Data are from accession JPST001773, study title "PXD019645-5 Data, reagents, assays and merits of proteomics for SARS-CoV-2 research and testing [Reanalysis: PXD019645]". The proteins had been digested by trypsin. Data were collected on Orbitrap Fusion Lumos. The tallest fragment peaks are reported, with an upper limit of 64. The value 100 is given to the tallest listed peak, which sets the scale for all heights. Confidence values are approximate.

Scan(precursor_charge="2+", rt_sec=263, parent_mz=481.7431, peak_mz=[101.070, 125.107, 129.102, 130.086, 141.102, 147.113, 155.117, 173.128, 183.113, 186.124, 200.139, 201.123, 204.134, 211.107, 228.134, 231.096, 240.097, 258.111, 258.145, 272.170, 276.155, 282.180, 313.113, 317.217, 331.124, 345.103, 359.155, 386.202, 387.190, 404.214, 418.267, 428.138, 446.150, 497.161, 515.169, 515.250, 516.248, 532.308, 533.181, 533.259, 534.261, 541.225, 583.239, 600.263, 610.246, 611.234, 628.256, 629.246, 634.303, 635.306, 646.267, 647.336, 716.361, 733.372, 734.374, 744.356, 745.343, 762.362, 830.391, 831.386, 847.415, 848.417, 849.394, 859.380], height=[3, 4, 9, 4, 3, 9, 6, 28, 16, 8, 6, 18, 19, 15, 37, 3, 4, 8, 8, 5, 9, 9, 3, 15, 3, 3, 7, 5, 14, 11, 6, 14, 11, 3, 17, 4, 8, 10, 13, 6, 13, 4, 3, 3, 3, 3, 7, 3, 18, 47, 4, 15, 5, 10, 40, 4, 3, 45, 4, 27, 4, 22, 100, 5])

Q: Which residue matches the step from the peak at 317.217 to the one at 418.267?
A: A gap of 101.050 fits threonine (T), residue mass 101.048.

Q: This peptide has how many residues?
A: 9 residues.

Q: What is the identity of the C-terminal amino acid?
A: Residue: lysine (K).

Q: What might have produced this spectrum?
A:
1. LSDDNTIGK (99%)

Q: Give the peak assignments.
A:
- 147.113: y1 +K
- 204.134: y2 +G
- 317.217: y3 +I
- 418.267: y4 +T
- 532.308: y5 +N
- 647.336: y6 +D
- 762.362: y7 +D
- 849.394: y8 +S
- 201.123: b2 +LS
- 646.267: b6
- 129.102: y1-H2O
- 130.086: y1-NH3
- 186.124: y2-H2O
- 258.145: y5-NH3++
- 744.356: y7-H2O
- 831.386: y8-H2O
- 183.113: b2-H2O
- 628.256: b6-H2O
- 629.246: b6-NH3
- 173.128: a2
- 313.113: internal DNT-H2O
- 331.124: internal DNT
- 345.103: internal DDN
- 386.202: internal NTIG
- 446.150: internal DDNT

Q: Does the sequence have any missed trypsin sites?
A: None were missed.

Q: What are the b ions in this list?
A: b2 and b6.